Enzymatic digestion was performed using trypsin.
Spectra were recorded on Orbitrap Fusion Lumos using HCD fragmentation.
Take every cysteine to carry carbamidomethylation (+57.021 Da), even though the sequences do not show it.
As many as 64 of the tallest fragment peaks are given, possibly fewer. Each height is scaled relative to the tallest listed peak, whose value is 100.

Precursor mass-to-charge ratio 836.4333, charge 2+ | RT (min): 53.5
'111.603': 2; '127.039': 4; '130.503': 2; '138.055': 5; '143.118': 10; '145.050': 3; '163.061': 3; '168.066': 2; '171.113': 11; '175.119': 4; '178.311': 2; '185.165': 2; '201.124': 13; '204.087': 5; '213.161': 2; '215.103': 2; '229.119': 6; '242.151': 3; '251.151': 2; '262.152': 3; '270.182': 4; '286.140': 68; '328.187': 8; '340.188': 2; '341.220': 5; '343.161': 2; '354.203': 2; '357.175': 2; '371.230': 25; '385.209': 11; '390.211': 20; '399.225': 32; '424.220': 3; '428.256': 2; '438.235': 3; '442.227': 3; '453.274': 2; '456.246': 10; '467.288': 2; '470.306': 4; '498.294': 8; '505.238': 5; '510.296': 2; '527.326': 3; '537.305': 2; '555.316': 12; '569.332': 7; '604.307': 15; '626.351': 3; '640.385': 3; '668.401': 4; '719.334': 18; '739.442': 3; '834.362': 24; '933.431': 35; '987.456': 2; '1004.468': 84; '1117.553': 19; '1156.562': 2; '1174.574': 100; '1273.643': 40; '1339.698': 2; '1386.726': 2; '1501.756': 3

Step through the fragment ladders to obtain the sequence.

The neutral mass calculated from the precursor m/z 836.4333 and charge 2+ is 1670.852 Da.

y series, C-terminal residue first, counted from water plus a proton (19.018):
y1 175.119: +156.101 = R
y2 262.152: +87.033 = S
y3 390.211: +128.059 = Q
y4 505.238: +115.027 = D
y5 604.307: +99.069 = V
y6 719.334: +115.027 = D
y7 834.362: +115.028 = D
y8 933.431: +99.069 = V
y9 1004.468: +71.037 = A
y10 1117.553: +113.085 = L/I
y11 1174.574: +57.021 = G
y12 1273.643: +99.069 = V
y13 1386.726: +113.083 = L/I
y14 1501.756: +115.030 = D
Taking the last y ion from MH+ leaves 170.10 = a gap that fits A + V, or G + L/I (order open)

b series (read from the N-terminus; start 1.007, a proton):
b2 171.113: +170.106 = a gap that fits A + V, or G + L/I (order open)
b3 286.140: +115.027 = D
b4 399.225: +113.085 = L/I
b5 498.294: +99.069 = V
b6 555.316: +57.022 = G
b7 668.401: +113.085 = L/I
b8 739.442: +71.041 = A

What the steps support is <170.106>DLVGLAVDDVDQSR; they leave the rest open. L stands for leucine or isoleucine, which have the same mass.

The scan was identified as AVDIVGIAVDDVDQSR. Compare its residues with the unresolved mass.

AV weighs 170.106, for the gap of 170.106.
The peptide's calculated mass is 1670.848 Da.

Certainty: firm
Peak assignments:
mz,ion
1174.57,y11
1004.47,y9
286.14,b3
1273.64,y12
933.43,y8
399.23,b4
371.23,a4
834.36,y7
390.21,y3
1117.55,y10
719.33,y6
604.31,y5
201.12,internal-DI-CO
555.32,b6
385.21,internal-DIVG
171.11,b2
143.12,a2
328.19,internal-VDI
498.29,b5
229.12,internal-DI
505.24,y4
341.22,internal-VGIA
668.40,b7
175.12,y1
270.18,internal-IVG
1501.76,y14
262.15,y2
242.15,internal-GIA
739.44,b8
343.16,internal-VDQ
537.31,b6-H2O
185.17,internal-IV-CO
1156.56,y11-H2O
215.10,internal-VD
1386.73,y13
213.16,internal-IV